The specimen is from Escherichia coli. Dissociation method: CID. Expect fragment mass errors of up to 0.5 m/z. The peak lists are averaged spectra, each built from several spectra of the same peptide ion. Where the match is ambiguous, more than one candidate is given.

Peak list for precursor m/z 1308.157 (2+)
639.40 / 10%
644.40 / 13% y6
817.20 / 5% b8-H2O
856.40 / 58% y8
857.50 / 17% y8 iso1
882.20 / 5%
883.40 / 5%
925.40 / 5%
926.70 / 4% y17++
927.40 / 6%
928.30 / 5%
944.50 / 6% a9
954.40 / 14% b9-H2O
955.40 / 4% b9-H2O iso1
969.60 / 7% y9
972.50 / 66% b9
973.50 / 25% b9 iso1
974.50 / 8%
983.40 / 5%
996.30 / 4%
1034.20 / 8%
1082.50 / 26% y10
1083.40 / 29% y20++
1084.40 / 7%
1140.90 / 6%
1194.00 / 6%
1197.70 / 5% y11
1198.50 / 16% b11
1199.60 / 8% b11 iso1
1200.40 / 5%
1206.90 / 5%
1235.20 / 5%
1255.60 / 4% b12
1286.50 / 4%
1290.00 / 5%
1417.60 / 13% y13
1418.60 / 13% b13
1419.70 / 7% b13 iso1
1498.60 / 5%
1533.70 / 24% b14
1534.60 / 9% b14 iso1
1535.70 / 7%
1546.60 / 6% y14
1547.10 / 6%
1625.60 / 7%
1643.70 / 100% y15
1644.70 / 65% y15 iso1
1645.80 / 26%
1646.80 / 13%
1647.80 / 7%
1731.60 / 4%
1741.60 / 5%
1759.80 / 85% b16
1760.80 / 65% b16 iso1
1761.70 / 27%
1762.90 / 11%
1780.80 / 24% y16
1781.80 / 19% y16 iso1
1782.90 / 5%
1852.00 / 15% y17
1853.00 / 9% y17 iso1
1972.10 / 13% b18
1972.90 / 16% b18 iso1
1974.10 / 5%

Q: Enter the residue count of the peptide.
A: Peptide length = 24 residues.

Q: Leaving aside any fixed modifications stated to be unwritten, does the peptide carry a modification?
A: No modification to report.

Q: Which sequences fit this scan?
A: FGMDVTLAHPEGYDLIPDVVEVAK
ID confidence: 0.99
Competing matches: none

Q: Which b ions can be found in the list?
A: b9, b11, b12, b13, b14, b16 and b18.

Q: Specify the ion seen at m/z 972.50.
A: The peak at m/z 972.50 is assigned to b9, which represents the first 9 residues (FGMDVTLAH), charge 1+.

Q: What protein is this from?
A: Putative carbamoyltransferase YgeW (ygeW, Q46803), residues 218 to 241.